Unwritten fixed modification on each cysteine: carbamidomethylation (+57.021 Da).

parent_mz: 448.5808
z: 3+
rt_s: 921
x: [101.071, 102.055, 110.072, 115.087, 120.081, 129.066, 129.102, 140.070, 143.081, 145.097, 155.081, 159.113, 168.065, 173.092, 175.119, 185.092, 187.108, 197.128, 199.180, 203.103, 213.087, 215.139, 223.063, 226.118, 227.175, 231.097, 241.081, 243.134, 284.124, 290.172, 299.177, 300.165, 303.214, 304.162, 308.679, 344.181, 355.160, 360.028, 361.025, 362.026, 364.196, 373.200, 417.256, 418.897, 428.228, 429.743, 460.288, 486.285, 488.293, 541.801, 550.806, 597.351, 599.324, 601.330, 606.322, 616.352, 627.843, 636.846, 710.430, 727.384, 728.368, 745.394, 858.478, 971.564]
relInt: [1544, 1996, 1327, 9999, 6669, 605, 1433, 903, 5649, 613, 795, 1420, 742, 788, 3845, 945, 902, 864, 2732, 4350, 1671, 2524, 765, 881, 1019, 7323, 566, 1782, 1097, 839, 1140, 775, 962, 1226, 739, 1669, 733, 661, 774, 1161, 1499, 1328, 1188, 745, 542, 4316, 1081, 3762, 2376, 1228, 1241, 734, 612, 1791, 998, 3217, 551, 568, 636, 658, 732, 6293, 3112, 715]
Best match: AATEIIEQANKR
Estimated confidence: 99%
Also possible: none close
Modifications: none; Mass error: +0.1 ppm; Cleavages seen: 11 of 11; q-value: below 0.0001; From protein: ATP synthase subunit b (atpF, B6EHU1); Protein positions: 71-82; Organism: Aliivibrio salmonicida; Neutral mass: 1342.721 Da
Matched peaks:
  115.09 a2
  231.10 int(TE)
  745.39 y6
  143.08 b2
  203.10 int(TE-28)
  429.74 y7^2+
  175.12 y1
  486.29 y8^2+
  616.35 y5
  858.48 y7
  199.18 int(II-28)
  215.14 int(EI-28)
  488.29 y4
  102.06 imm. E
  601.33 y10^2+
  243.13 int(EI)
  213.09 int(TE-18)
  344.18 int(TEI)
  101.07 imm. Q
  364.20 y6-18^2+
  373.20 y6^2+
  550.81 y9^2+
  541.80 y9-18^2+
  417.26 y3
  227.18 int(II)
  303.21 y2
  226.12 b3-18
  155.08 int(AT-18)
  173.09 int(AT)
  300.17 y5-17^2+
  308.68 y5^2+
  355.16 b4-18
  971.56 y8
  727.38 y6-18
  145.10 int(AT-28)
  599.32 y5-17
  636.85 y11^2+
  627.84 y11-18^2+

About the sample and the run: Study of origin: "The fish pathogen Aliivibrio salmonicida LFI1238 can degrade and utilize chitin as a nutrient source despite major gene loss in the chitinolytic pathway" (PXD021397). Biological source: Aliivibrio salmonicida LFI1238. Experimental condition: strain: LFI1238; medium: minimal medium with 1% beta-chitin as sole carbon source; time: mid-exponential phase. Digestion of the proteins employed trypsin. Spectra from Q Exactive, fragmentation method HCD.